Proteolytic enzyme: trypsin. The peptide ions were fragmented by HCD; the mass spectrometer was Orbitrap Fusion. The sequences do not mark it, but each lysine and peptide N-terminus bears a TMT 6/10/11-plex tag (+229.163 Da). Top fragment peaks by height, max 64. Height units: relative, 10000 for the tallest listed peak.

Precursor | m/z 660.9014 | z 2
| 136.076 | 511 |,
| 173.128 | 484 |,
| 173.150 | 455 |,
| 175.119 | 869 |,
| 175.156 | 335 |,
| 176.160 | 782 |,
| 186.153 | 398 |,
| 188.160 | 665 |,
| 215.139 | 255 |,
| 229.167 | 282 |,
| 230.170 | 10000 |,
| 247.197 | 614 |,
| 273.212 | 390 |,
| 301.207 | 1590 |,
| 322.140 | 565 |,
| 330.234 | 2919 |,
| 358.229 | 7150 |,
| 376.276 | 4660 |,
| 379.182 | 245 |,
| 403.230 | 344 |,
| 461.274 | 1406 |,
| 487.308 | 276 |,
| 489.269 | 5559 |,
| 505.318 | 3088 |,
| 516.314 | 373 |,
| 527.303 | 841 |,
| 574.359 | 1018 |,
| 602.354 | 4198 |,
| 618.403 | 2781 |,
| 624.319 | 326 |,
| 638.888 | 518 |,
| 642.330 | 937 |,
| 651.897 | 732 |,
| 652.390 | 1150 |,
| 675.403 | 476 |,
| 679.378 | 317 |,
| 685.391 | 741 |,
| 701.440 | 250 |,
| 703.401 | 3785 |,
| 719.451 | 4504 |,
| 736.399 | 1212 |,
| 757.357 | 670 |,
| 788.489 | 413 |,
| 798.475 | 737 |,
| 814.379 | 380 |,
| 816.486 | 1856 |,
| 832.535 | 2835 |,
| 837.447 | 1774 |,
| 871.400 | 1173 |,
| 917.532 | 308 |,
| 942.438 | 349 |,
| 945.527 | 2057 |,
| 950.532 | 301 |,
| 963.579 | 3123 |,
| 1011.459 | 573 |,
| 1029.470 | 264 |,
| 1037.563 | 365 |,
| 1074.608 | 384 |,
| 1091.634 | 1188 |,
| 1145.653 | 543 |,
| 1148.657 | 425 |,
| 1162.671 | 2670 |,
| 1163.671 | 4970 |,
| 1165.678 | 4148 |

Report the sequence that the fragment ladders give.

Precursor m/z = 660.9014, charge = 2+, neutral mass = 1319.788 Da.

Series: y; read from: C-terminus; start: water plus a proton (19.018):
y1 376.276: +357.258 = K(+229.16)
y2 505.318: +129.042 = E
y3 618.403: +113.085 = L/I
y4 719.451: +101.048 = T
y5 832.535: +113.084 = L/I
y6 963.579: +131.044 = M
From the final y ion to the full peptide (MH+): 357.22 = Q with the terminal +229.16

b series from the N-terminal end, starting value H+ (1.007):
b1 358.229: +357.222 = Q with the terminal +229.16
b2 489.269: +131.040 = M
b3 602.354: +113.085 = L/I
b4 703.401: +101.047 = T
b5 816.486: +113.085 = L/I
b6 945.527: +129.041 = E
The whole peptide (MH+ - H2O) lies 357.26 above the last b ion, matching K(+229.16)

The spectrum matches QMLTLEK, whose calculated mass is 1319.789 Da. Note that the steps do not separate L from I.

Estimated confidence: 99%
Identified fragments: 215.14 (int. LT) | 230.17 (intact tag) | 330.23 (a1) | 358.23 (b1) | 376.28 (y1) | 461.27 (a2) | 487.31 (y2-H2O) | 489.27 (b2) | 505.32 (y2) | 574.36 (a3) | 602.35 (b3) | 618.40 (y3) | 651.90 (precursor-H2O^2) | 652.39 (precursor-NH3^2) | 675.40 (a4) | 685.39 (b4-H2O) | 701.44 (y4-H2O) | 703.40 (b4) | 719.45 (y4) | 788.49 (a5) | 798.48 (b5-H2O) | 816.49 (b5) | 832.54 (y5) | 917.53 (a6) | 945.53 (b6) | 963.58 (y6)
Likely interfering peptide: APEDDGGASITGYIVER [z=3] - 175.12 (y1) | 403.23 (y3) | 516.31 (y4) | 527.30 (b3) | 642.33 (b4) | 679.38 (y5) | 736.40 (y6) | 757.36 (b5) | 814.38 (b6) | 837.45 (y7) | 871.40 (b7) | 942.44 (b8) | 950.53 (y8) | 1029.47 (b9) | 1037.56 (y9)